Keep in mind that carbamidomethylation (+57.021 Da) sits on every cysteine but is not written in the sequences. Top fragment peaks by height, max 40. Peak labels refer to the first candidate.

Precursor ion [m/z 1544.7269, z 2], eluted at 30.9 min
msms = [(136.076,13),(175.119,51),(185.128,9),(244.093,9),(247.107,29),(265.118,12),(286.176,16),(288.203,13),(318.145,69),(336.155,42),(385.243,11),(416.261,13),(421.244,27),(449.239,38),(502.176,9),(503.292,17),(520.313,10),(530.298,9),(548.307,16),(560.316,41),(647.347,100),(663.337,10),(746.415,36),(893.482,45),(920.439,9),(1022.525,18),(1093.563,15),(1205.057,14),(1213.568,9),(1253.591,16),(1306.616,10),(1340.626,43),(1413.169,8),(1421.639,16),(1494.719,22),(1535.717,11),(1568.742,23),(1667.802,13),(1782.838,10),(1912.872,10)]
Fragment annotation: 175.119 [y1 +R]; 288.203 [y2 +L]; 416.261 [y3 +Q]; 503.292 [y4 +S]; 560.316 [y5 +G]; 647.347 [y6 +S]; 746.415 [y7 +V]; 893.482 [y8 +F]; 1022.525 [y9 +E]; 1093.563 [y10 +A]; 1253.591 [y11 +C]; 1340.626 [y12 +S]; 1568.742 [y13 +K[Succinyl]]; 1667.802 [y14 +V]; 1782.838 [y15 +D]; 1213.568 [y20^2]; 265.118 [b2 +YT]; 336.155 [b3 +A]; 449.239 [b4 +L]; 548.307 [b5 +V]; 663.337 [b6 +D]; 920.439 [b8 +QE]; 1306.616 [b11 +EKE]; 1421.639 [b12 +D]; 1205.057 [y20-NH3^2]; 247.107 [b2-H2O]; 318.145 [b3-H2O]; 530.298 [b5-H2O]; 421.244 [a4]; 520.313 [a5]; 1535.717 [prec-H2O^2]; 185.128 [internal-AL]; 244.093 [internal-DQ]; 286.176 [internal-TAL]; 385.243 [internal-TALV]; 502.176 [internal-DQEE]; 136.076 [Imm-Y]
ID: YTALVDQEEKEDVK[Succinyl]SCAEFVSGSQLR
Certainty: 99%
Chemical formula: C131H206N34O50S
Cleavages seen: 21 of 25
Taxon: Mus musculus
Residues the ladder does not order: Y1-T2, Q7-E8, E9-E11

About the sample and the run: The sample is from Mus musculus. Experimental condition: strain: C57BL/6; material: brain tissue; treatment: sham (saline injection); time: 3 days after surgery; extract: succinyllysine-enriched peptides. Cleaved with trypsin. Setup: Q Exactive HF, HCD.